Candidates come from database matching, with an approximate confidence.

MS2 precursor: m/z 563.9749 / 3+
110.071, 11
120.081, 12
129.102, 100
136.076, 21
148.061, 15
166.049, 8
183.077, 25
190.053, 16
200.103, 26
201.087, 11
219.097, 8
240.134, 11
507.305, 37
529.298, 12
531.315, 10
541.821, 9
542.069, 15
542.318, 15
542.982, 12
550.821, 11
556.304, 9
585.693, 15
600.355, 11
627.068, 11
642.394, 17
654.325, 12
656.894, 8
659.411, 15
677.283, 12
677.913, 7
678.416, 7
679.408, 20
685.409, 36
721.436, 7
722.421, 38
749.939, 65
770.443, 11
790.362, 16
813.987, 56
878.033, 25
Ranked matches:
1. (+42.01)-M(+15.99)EKTELIQKAKLAE	0.99
Mods: acetylation on the N-terminus and oxidation on M1 | Theoretical neutral mass: 1688.9019 Da | Matched intensity: 15% | Backbone bonds with an ion: 7 of 13 | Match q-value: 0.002 | Source protein: 14-3-3 protein theta (YWHAQ, P27348) | Position in protein: 1-14 | Taxon: Homo sapiens | Stretches of unproven order: E2-E5, I7-Q8, A10-L12
Assignments: 148.061 is y(1)+, 190.053 is b(1)+, 201.087 is y(2)-H2O+, 219.097 is y(2)+, 531.315 is y(5)+, 659.411 is y(6)+, 677.283 is b(5)+, 770.443 is y(7)-NH3+, 790.362 is b(6)+

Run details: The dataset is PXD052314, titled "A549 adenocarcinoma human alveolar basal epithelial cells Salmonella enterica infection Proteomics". Species in the dataset: Escherichia coli and Homo sapiens. Experimental condition: strain: A549; material: cells. Proteolytic digestion was not part of the sample preparation. Spectra from Orbitrap Exploris 480, fragmentation method HCD.